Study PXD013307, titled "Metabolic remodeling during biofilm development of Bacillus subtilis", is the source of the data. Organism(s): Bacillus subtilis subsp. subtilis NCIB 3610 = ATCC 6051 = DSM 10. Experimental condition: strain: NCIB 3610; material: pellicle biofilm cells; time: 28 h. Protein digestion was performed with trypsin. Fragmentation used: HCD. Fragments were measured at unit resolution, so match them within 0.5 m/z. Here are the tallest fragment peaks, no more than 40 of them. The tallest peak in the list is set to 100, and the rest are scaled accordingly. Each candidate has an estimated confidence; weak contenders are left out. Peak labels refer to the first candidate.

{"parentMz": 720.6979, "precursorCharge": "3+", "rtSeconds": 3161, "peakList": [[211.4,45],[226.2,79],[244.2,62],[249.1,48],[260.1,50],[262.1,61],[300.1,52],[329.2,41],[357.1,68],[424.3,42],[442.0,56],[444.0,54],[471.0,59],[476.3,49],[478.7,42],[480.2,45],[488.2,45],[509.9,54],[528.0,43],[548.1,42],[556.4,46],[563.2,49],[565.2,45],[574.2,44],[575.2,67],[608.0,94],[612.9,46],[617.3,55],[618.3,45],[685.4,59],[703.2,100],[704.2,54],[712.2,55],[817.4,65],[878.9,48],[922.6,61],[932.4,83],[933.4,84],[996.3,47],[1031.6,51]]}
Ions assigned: y2 = 260.1 | y4 = 488.2 | y5 = 617.3 | y7 = 817.4 | y8 = 932.4 | y9 = 1031.6 | b3 = 300.1 | b10++ = 565.2
Rank 1: GNQVNHFGFQVDSLEEVLK
Confidence in the match: highly likely, 90%
Runners-up: none
Modified residues: none; Error: +3.3 ppm; Intensity explained: 20%; Protein: Probable trivalent organoarsenical cleaving enzyme (yqcK, P45945); Organism: Bacillus subtilis; Measured neutral mass: 2159.072 Da